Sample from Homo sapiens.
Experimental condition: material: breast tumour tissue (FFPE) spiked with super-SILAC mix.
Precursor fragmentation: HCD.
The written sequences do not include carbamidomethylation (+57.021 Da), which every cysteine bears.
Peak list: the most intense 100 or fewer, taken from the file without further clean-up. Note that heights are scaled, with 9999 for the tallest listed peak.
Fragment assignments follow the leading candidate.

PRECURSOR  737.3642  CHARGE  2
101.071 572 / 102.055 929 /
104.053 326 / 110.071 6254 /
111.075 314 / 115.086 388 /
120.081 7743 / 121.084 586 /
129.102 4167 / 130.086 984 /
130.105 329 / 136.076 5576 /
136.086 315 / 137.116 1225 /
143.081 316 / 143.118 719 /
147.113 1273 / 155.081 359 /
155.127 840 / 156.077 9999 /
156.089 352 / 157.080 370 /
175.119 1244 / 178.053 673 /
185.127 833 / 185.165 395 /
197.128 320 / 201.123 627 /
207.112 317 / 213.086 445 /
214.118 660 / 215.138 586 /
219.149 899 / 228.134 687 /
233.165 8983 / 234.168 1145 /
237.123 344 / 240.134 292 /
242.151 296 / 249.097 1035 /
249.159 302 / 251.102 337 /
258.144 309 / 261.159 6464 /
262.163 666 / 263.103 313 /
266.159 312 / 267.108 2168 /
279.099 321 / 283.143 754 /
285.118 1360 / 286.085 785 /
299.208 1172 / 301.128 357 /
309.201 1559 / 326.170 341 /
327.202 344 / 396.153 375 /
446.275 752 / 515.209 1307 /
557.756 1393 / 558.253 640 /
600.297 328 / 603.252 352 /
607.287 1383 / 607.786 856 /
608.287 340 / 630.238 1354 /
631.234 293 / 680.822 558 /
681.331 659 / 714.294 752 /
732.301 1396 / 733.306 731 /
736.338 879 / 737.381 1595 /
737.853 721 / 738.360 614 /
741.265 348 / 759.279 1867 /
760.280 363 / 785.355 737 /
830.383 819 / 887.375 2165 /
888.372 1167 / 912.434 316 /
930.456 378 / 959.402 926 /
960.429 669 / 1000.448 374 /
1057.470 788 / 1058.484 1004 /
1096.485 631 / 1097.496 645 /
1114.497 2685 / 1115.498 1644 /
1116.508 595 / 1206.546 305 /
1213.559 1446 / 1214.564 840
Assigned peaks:
mz,ion
156.077,y(1) +H
285.118,y(2) +E
515.209,y(4) +TE
630.238,y(5) +D
759.279,y(6) +E
887.375,y(7) +K
1000.448,y(8) +I
1057.470,y(9) +G
1114.497,y(10) +G
557.756,y(10)++
1213.559,y(11) +V
607.287,y(11)++
680.822,y(12)++ +F
261.159,b(2) +IF
267.108,y(2)-H2O
396.153,y(3)-H2O
741.265,y(6)-H2O
1096.485,y(10)-H2O
233.165,a(2)
214.118,int. VGG
228.134,int. GGI
240.134,int. KE-H2O
258.144,int. KE
299.208,int. GIK
327.202,int. VGGI
102.055,imm E
110.071,imm H
120.081,imm F
111.075,imm H iso1
121.084,imm F iso1
157.080,y(1) iso1
234.168,a(2) iso1
262.163,b(2) iso1
558.253,y(10)++ iso1
607.786,y(11)++ iso1
608.287,y(11)++ iso2
760.280,y(6) iso1
888.372,y(7) iso1
1097.496,y(10)-H2O iso1
1115.498,y(10) iso1
1116.508,y(10) iso2
1214.564,y(11) iso1
Peptide call: IFVGGIKEDTEEH
ID confidence: 0.50
Close rivals: LFVGGIKEDTEEH (0.50)
These differ only by I and L, which have the same mass.
Neutral mass: 1472.714 Da